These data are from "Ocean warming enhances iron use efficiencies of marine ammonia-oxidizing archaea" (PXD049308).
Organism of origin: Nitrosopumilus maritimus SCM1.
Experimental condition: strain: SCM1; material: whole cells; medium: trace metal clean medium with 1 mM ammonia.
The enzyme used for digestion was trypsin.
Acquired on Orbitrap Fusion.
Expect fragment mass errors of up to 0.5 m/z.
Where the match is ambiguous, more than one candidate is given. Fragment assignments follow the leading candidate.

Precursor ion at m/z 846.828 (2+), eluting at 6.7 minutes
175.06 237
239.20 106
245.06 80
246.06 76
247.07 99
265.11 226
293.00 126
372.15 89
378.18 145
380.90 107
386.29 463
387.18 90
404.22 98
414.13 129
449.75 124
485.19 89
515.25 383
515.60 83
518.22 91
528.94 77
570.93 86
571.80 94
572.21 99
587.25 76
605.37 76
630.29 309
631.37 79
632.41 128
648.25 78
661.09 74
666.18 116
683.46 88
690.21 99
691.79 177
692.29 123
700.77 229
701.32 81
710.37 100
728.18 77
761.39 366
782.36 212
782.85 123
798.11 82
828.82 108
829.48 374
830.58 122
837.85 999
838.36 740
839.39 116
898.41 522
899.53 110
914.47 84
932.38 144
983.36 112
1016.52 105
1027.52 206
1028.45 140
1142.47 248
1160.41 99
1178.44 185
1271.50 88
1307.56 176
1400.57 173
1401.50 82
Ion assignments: {"y1+": 175.06, "y3+": 386.29, "y4+": 515.25, "y5+": 630.29, "y6+": 761.39, "y7+": 898.41, "y7++": 449.75, "y8+": 1027.52, "y9+": 1142.47, "y9++": 571.80, "y10+": 1271.50, "y11+": 1400.57, "y11++": 700.77, "y12++": 782.36, "b2+": 293.00, "b5+": 666.18, "b7+": 932.38, "b9+": 1178.44, "b10+": 1307.56, "b3-H2O+": 404.22, "b5-H2O+": 648.25, "b9-H2O+": 1160.41, "a2+": 265.11, "prec-H2O++": 837.85, "y3+ iso1": 387.18, "y5+ iso1": 631.37, "y7+ iso1": 899.53, "y8+ iso1": 1028.45, "y11+ iso1": 1401.50}
Peptide: EYEEDEHMDEPNR
Posterior probability: 99%
Other candidates: none close
Calculated mass: 1691.6369 Da | Backbone bonds with an ion: 11 of 12 | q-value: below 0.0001 | Protein: Periplasmic solute binding protein (Nmar_1655, A9A1N6) | Observed mass: 1691.641 Da